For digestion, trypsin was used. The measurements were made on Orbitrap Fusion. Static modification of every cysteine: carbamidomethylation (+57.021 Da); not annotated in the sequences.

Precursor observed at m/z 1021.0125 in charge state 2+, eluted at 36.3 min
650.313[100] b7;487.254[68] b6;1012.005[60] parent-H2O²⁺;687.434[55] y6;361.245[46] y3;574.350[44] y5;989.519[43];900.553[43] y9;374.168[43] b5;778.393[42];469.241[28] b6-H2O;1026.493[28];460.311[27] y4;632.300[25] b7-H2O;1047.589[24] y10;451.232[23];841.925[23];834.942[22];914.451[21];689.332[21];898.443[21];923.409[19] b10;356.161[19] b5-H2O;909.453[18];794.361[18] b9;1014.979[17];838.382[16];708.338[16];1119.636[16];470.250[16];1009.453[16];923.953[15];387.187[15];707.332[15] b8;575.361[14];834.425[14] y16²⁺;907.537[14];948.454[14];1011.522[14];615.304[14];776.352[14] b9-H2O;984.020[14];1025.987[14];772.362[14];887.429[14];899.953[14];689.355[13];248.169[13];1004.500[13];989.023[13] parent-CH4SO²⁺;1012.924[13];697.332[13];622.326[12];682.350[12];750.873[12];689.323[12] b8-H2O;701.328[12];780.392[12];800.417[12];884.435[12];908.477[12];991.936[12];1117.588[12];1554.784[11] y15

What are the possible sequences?
GASSALYGSEAM[Oxidation]GGVINVITK - confident

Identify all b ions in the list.
b5, b6, b7, b8, b9 and b10.